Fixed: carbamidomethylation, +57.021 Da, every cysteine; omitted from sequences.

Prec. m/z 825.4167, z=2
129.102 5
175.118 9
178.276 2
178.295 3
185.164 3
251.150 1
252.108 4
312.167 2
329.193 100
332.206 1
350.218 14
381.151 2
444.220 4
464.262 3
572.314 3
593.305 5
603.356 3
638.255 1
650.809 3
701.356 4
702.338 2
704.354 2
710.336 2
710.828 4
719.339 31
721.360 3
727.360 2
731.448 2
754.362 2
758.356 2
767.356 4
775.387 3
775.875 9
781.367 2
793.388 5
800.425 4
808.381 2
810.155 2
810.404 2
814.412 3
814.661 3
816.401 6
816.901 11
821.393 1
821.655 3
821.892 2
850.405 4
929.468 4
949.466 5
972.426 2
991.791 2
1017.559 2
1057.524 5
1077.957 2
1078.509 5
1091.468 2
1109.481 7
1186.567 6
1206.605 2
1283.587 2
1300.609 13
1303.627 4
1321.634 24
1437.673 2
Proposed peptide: VLHNEQEVEKDPGR, probability 0.99
Mods: none; Chemical formula: C69H112N22O25; Theoretical neutral mass: 1648.8169 Da; Share of listed intensity explained: 81%; Bond coverage: 12 of 13; Source protein: DNA ligase 3 (Lig3, P97386); Neutral mass: 1648.819 Da; Order not fixed by the main ion series: P12-G13
Identified fragments: 175.118 y1, 185.164 a2, 251.150 int(LH), 252.108 int(HN), 312.167 y3-NH3, 329.193 y3, 332.206 b3-H2O, 350.218 b3, 381.151 int(HNE), 444.220 y4, 464.262 b4, 572.314 y5, 593.305 b5, 650.809 y11++, 701.356 y6, 710.336 y12-H2O++, 710.828 y12-NH3++, 719.339 y12++, 721.360 b6, 775.875 y13++, 800.425 y7, 816.401 p-H2O++, 816.901 p-NH3++, 850.405 b7, 929.468 y8, 949.466 b8, 1057.524 y9, 1078.509 b9, 1186.567 y10, 1206.605 b10, 1283.587 y11-NH3, 1300.609 y11, 1303.627 b11-H2O, 1321.634 b11, 1437.673 y12

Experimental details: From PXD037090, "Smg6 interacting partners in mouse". Sample source (organism): Mus musculus. Sample details: material: chromatoid body from testis; genotype: Smg6 germ-cell conditional knockout (Ngn3-Cre); extract: DDX4 immunoprecipitation (chromatoid body isolation). Cleavage enzyme: trypsin. Measured on LTQ Orbitrap Elite (HCD).